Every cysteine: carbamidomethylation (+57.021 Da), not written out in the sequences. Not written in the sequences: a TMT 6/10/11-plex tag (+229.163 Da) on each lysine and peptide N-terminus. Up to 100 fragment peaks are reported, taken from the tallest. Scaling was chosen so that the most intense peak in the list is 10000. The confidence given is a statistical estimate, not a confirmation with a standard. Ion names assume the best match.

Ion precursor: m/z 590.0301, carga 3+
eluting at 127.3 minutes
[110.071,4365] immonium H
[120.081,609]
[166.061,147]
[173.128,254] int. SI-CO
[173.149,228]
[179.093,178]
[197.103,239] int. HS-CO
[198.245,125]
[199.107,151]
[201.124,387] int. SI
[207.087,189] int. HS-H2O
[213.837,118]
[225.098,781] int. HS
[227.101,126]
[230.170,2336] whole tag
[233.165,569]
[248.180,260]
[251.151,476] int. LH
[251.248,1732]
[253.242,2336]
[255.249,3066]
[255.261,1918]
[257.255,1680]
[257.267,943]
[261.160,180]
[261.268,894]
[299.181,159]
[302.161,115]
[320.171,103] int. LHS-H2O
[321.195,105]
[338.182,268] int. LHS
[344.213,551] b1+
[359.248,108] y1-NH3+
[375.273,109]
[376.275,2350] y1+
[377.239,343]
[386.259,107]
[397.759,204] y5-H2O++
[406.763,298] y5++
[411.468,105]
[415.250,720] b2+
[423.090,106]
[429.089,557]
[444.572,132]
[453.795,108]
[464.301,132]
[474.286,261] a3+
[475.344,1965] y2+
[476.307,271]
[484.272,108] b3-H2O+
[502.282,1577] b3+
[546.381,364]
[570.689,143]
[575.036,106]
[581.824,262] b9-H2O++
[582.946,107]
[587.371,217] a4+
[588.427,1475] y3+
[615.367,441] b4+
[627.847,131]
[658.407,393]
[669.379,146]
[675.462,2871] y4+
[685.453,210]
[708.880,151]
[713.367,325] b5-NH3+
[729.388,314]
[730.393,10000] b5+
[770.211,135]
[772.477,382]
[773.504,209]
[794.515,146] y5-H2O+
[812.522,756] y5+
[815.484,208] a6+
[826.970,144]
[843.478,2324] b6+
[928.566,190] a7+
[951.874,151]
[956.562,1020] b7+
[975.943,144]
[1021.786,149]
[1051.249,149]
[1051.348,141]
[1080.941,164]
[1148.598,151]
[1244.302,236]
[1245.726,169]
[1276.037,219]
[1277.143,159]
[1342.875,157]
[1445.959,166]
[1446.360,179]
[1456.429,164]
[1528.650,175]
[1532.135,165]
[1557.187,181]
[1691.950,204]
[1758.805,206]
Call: NASIDILHSIVK
ID confidence: 99%
Alternative assignments: none in contention
Calculated mass: 1767.0660 Da; Error: +1.4 ppm; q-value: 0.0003; Organism: Cyprinodon variegatus; Neutral mass: 1767.068 Da; Residues the ladder does not order: none

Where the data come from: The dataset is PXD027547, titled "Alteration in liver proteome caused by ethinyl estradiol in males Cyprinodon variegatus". The sample was prepared from Cyprinodon variegatus. The sample: run type: fraction series; material: liver; sex: male; TMT mix: 5 ethinyl estradiol 100 ng/L pools and 5 solvent control (DMSO) pools; time: 7 days exposure. Proteolysis: trypsin. Instrument for these spectra: LTQ Orbitrap Elite.